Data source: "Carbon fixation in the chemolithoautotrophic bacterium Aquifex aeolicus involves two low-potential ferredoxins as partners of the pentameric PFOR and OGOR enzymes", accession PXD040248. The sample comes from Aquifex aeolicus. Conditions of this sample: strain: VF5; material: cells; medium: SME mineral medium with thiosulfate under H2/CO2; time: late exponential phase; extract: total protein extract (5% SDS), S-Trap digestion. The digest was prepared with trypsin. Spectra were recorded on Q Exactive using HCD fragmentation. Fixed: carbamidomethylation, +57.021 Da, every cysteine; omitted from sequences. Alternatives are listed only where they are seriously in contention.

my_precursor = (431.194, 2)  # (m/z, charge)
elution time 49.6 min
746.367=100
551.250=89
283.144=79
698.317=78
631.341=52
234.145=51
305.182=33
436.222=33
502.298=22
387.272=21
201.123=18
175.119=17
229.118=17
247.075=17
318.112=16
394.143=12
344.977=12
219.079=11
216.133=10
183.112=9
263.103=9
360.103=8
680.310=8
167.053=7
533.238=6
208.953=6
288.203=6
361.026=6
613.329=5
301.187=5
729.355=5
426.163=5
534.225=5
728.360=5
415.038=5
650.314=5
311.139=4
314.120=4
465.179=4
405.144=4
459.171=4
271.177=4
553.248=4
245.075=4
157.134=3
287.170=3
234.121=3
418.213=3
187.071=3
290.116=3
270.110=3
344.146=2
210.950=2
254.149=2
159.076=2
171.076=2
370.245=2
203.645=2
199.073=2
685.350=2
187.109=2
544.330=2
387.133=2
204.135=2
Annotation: y5 551.250, a2 283.144, y6 698.317, y2 234.145, y3 305.182, y4 436.222, internal DM 247.075, internal DMA 318.112, internal FDM 394.143, internal DM-CO 219.079, y2-H2O 216.133, internal FD 263.103, y6-H2O 680.310, y5-H2O 533.238, b3 426.163, y5-NH3 534.225, b2 311.139, internal FDMA 465.179, internal DMAS 405.144, y3-H2O 287.170, y4-H2O 418.213, internal MAS 290.116, internal AS 159.076
Interpretation: YFDMASK (prob. 99%)
Modified residues: none; Elemental formula: C39H56N8O12S; Matched intensity: 56%; Cleavages seen: 5 of 6; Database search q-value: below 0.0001; Protein's organism: Aquifex aeolicus; Measured neutral mass: 860.373 Da; Residues whose order the peaks leave open: S6-K7
Probably mixed in: IDEDVIR, charge 2, m/z 430.23; its peaks: y1 175.119, b2 229.118, y2 288.203, y3 387.272, y4 502.298, y5 631.341, y6 746.367